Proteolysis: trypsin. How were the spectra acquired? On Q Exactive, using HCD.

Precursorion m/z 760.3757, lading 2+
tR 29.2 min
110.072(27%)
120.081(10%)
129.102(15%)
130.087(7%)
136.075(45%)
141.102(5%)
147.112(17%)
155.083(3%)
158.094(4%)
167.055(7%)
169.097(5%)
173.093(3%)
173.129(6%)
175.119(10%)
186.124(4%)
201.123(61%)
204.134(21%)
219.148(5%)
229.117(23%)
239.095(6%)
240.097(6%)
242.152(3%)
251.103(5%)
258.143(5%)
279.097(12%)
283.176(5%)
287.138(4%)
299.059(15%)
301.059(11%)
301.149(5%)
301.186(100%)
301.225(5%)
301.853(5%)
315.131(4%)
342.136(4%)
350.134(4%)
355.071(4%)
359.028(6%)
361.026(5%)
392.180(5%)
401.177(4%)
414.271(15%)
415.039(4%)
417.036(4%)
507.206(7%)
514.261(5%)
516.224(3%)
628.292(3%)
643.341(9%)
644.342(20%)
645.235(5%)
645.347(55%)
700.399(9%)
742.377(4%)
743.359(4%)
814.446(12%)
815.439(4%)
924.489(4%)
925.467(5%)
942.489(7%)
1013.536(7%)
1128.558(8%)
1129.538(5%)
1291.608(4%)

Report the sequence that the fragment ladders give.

The precursor appears at m/z 760.3757 with charge 2+; its neutral mass is 1518.737 Da.

y-ion ladder, read starting at the C-terminus, from H2O plus a proton (19.018):
y1 147.112: +128.094 = K
y2 204.134: +57.022 = G
y3 301.186: +97.052 = P
y4 414.271: +113.085 = L/I
y 700.399: +286.128 = an unresolved gap
y 814.446: +114.047 = N
y 942.489: +128.043 = Q
y 1013.536: +71.047 = A
y 1128.558: +115.022 = D
y 1291.608: +163.050 = Y
Final y -> MH+: 228.14 = an unresolved gap

Starting from a proton (1.007), the b series reads from the N-terminus:
b2 229.117: +228.110 = a gap, perhaps D + L/I, or E + V, or M + P
b3 392.180: +163.063 = Y
b4 507.206: +115.026 = D

Putting the steps together: {228.110}YDAQN{286.128}LPGK. This is not a full sequence. L is written for L/I.

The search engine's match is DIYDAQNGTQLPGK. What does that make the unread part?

The gap of 228.110 is DI, calculated 228.111.
The gap of 286.128 is GTQ, calculated 286.128.
Calculated mass 1518.731 Da; observed 1518.737 Da.

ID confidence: very high
Assigned peaks:
147.112,y1
204.134,y2
301.186,y3
414.271,y4
700.399,y7
814.446,y8
942.489,y9
1013.536,y10
1128.558,y11
1291.608,y12
229.117,b2
392.180,b3
507.206,b4
129.102,y1-H2O
130.087,y1-NH3
186.124,y2-H2O
283.176,y3-H2O
924.489,y9-H2O
925.467,y9-NH3
201.123,a2
155.083,internal PG
251.103,internal YD-CO
279.097,internal YD
315.131,internal DAQ
350.134,internal YDA
401.177,internal QNGT
136.075,Y immonium